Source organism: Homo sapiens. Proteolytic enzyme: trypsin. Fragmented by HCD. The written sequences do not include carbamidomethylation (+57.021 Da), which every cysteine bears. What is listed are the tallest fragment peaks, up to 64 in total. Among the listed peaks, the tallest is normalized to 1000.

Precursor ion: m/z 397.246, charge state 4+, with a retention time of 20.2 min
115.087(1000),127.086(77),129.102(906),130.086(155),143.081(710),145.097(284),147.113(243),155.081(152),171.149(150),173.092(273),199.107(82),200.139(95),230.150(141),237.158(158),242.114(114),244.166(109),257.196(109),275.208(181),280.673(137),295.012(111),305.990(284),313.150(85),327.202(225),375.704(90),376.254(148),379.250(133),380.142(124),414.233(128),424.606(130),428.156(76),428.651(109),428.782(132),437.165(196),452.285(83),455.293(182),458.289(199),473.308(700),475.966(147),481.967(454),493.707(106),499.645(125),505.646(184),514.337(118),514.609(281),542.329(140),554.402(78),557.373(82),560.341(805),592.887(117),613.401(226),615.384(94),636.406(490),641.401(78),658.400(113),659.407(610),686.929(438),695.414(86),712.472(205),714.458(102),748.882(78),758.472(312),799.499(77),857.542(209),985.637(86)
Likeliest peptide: AAATSAKKVVVSPTKK (prob. 99%)
Elemental formula: C70H128N20O21
Matched intensity: 74%
Source protein: Nucleolin (NCL, P19338)
Location: 56-71
Organism: Homo sapiens
Fragment matches:
* 115.087 = a2
* 129.102 = y1-H2O
* 130.086 = y1-NH3
* 143.081 = b2
* 145.097 = AT-CO internal
* 147.113 = y1
* 155.081 = AT-H2O internal
* 173.092 = AT internal
* 199.107 = PT internal
* 200.139 = AK internal
* 230.150 = TK internal
* 237.158 = y4^2+
* 257.196 = y2-H2O
* 275.208 = y2
* 280.673 = y5^2+
* 327.202 = PTK internal
* 376.254 = y3
* 414.233 = SPTK internal
* 424.606 = y12^3+
* 455.293 = y4-H2O
* 458.289 = y13^3+
* 473.308 = y4
* 481.967 = y14^3+
* 505.646 = y15^3+
* 542.329 = y5-H2O
* 557.373 = y10^2+
* 560.341 = y5
* 592.887 = y11^2+
* 636.406 = y12^2+
* 641.401 = y6-H2O
* 659.407 = y6
* 686.929 = y13^2+
* 758.472 = y7
* 857.542 = y8
* 985.637 = y9